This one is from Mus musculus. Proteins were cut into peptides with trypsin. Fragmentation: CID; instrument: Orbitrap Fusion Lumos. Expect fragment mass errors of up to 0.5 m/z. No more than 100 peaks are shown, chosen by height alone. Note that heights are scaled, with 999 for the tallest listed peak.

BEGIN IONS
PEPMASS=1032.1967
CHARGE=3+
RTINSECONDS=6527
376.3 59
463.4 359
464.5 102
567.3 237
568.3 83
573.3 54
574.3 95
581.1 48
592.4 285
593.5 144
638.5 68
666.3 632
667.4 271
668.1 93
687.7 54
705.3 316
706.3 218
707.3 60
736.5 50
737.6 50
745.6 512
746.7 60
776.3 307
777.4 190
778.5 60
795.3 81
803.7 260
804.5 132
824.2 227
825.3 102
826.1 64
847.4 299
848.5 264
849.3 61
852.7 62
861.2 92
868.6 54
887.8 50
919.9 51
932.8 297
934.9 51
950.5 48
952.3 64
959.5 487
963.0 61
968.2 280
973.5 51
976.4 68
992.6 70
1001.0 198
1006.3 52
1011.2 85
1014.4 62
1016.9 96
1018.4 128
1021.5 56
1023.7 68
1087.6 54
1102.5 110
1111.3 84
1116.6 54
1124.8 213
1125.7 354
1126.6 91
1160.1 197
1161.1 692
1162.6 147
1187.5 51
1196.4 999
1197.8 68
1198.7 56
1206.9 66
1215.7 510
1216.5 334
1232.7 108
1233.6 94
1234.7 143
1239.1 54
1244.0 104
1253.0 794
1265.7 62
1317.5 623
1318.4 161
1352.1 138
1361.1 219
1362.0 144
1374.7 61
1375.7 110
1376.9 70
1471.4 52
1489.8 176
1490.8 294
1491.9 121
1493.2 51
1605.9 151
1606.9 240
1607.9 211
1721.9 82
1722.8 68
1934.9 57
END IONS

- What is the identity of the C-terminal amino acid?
  The residue is lysine (K).

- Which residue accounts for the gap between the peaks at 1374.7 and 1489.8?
  That is a gap of 115.1, so it matches aspartate (D) (residue mass 115.0).

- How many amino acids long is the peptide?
  Length: 24 residues.

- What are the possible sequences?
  {"(tmt)-HAEVPPGTC(cam)PVDPFEAQWAALESK(tmt)": "99%"}

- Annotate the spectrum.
  376.3: y(1), 463.4: y(2), 464.5: y(2) 13C, 567.3: b(3), 568.3: b(3) 13C, 574.3: y(3)-H2O, 592.4: y(3), 593.5: y(3) 13C, 666.3: b(4), 667.4: b(4) 13C, 705.3: y(4), 736.5: b(12)-H2O(2+), 745.6: b(12)(2+), 776.3: y(5), 777.4: y(5) 13C, 803.7: y(12)(2+), 847.4: y(6), 861.2: y(13)(2+), 959.5: y(15)(2+), 1018.4: b(8), 1124.8: b(18)(2+), 1160.1: b(19)(2+), 1232.7: y(9), 1233.6: y(9) 13C, 1374.7: b(11), 1489.8: b(12), 1490.8: y(11)-H2O, 1491.9: y(11)-H2O 13C, 1605.9: y(12)

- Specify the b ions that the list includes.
  b3, b4, b8, b11, b12, b18 and b19.

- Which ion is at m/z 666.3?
  At m/z 666.3: b(4), corresponding to the first 4 residues (HAEV), charge 1+.